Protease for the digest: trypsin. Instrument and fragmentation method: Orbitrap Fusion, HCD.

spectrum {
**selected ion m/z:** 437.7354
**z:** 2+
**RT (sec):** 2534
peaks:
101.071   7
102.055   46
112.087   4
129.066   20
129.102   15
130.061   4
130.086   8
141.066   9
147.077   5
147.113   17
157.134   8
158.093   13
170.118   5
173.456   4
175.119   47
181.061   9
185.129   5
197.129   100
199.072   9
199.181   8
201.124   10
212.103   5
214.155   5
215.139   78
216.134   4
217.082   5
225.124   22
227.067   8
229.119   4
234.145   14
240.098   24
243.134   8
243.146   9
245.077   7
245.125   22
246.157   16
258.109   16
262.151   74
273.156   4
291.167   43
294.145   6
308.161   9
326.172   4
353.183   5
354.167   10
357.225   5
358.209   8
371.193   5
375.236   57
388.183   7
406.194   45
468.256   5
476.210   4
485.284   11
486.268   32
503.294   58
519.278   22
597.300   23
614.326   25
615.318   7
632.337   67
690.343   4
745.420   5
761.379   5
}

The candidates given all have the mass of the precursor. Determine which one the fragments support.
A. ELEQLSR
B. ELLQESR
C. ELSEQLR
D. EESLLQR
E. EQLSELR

Option: A; peptide: ELEQLSR.

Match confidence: 99%
Annotated peaks: y1 = 175.119; y2 = 262.151; y3 = 375.236; y4 = 503.294; y5 = 632.337; y6 = 745.420; b2 = 243.134; y1-NH3 = 158.093; y2-NH3 = 245.125; y3-H2O = 357.225; y3-NH3 = 358.209; y4-H2O = 485.284; y4-NH3 = 486.268; y4-H2O 2+ = 243.146; y5-H2O = 614.326; y5-NH3 2+ = 308.161; b2-H2O = 225.124; b3-H2O = 354.167; a1 = 102.055; a2 = 215.139; int LS = 201.124; int EQ-H2O = 240.098; int EQ = 258.109; int LEQ-H2O = 353.183; int LEQ = 371.193; Imm-Q = 101.071; Imm-R-NH3 = 112.087